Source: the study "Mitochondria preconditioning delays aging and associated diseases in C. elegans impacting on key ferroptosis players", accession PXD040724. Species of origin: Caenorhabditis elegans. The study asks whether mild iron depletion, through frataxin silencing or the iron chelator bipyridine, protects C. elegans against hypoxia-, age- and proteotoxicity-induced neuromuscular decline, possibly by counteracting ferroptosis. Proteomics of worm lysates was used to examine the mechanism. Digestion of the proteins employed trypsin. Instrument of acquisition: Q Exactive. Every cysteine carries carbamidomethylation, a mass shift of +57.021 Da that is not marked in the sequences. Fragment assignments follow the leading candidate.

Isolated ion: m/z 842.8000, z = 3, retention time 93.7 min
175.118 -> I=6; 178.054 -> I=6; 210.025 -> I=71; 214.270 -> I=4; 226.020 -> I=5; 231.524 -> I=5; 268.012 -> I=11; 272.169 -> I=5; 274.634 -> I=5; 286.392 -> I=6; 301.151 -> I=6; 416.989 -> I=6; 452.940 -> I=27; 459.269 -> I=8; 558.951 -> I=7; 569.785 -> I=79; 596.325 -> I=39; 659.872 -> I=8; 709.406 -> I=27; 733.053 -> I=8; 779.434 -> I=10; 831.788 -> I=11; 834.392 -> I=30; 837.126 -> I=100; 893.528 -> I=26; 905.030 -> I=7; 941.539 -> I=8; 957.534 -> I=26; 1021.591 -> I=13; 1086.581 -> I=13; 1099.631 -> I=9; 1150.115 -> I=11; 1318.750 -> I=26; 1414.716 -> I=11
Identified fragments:
m/z 175.118: y(1)
m/z 459.269: y(4)
m/z 596.325: y(5)
m/z 709.406: y(6)
m/z 893.528: y(8)
m/z 1021.591: y(9)
m/z 1318.750: y(12)
m/z 659.872: y(12)^2
m/z 941.539: y(17)^2
m/z 779.434: y(14)-NH3^2
m/z 957.534: b(18)-NH3^2
m/z 837.126: precursor-NH3^3
Match: QTTSNLGHLQKPSIQALIHGLNR, probability 0.90
PTMs: none; Error: -1.8 ppm; Share of listed intensity explained: 46%; From protein: 26S proteasome non-ATPase regulatory subunit 14 (rpn-11, O76577); Organism: Caenorhabditis elegans